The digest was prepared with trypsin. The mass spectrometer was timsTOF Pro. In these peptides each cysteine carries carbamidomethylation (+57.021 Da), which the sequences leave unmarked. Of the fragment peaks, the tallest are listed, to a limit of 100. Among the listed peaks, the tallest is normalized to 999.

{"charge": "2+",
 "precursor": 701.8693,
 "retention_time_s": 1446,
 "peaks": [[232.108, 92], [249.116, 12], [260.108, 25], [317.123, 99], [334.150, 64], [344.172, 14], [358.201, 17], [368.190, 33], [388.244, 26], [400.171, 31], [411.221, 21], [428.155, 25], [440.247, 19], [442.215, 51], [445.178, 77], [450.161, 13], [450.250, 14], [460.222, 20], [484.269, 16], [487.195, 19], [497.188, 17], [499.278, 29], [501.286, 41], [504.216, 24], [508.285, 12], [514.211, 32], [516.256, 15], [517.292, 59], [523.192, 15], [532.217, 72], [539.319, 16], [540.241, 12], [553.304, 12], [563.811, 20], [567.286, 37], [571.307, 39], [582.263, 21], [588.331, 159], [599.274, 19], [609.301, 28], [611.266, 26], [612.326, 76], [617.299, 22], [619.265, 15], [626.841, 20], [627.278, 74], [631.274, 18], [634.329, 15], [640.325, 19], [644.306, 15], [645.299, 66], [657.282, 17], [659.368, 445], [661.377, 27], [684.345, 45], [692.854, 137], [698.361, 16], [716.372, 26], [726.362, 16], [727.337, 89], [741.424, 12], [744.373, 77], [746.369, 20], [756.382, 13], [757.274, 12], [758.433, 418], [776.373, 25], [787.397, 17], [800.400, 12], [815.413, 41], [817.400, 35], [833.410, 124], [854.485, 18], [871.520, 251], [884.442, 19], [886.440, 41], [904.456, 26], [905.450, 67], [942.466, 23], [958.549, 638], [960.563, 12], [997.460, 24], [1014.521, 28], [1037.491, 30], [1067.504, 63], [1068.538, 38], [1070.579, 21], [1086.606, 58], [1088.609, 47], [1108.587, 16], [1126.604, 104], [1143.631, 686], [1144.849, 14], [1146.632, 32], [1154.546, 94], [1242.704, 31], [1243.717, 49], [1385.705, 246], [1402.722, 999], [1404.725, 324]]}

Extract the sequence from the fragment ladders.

The precursor ion at m/z 701.8693 carries charge 2+, so its neutral mass is 1401.724 Da.

The y series goes from the C-terminus, and its starting value is water plus a proton (19.018):
y? 517.292: +498.274 = a gap, left open
y? 588.331: +71.039 = A
y? 659.368: +71.037 = A
y? 758.433: +99.065 = V
y? 871.520: +113.087 = L/I
y? 958.549: +87.029 = S
y? 1086.606: +128.057 = Q
y? 1143.631: +57.025 = G
y? 1242.704: +99.073 = V
Remaining mass between the last y ion and MH+: 160.03 = C(+57.02)

b series, reading in from the N-terminus, initial value a proton (1.007):
b2 260.108: +259.101 = maybe C(+57.02) + V, or M + Q; order not shown
b3 317.123: +57.015 = G
b4 445.178: +128.055 = Q
b5 532.217: +87.039 = S
b6 645.299: +113.082 = L/I
b7 744.373: +99.074 = V
b8 815.413: +71.040 = A
b9 886.440: +71.027 = A
Subtracting water and the last b ion from MH+: 498.28 = a gap, left open

Putting the steps together: CVGQSLVAA<gap 498.274>. This is not a full sequence. Read L as L or I.

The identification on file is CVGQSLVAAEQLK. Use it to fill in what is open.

498.274: EQLK, 498.280 by calculation
Total: 1401.729 Da calculated, 1401.724 Da from the precursor.

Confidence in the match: 99%
Ions assigned: a2 = 232.108, b2 = 260.108, b3 = 317.123, b4-17 = 428.155, b4 = 445.178, y4-18 = 499.278, b5-18 = 514.211, y4 = 517.292, b5 = 532.217, y11-17^2 = 563.811, y5-17 = 571.307, y5 = 588.331, b6-18 = 627.278, b6 = 645.299, y6 = 659.368, prec-18^2 = 692.854, a7 = 716.372, b7-18 = 726.362, b7-17 = 727.337, y7-17 = 741.424, b7 = 744.373, y7 = 758.433, b8 = 815.413, y8-17 = 854.485, y8 = 871.520, b9 = 886.440, y9 = 958.549, b10-18 = 997.460, y10 = 1086.606, y11-17 = 1126.604, y11 = 1143.631, y12 = 1242.704, prec = 1402.722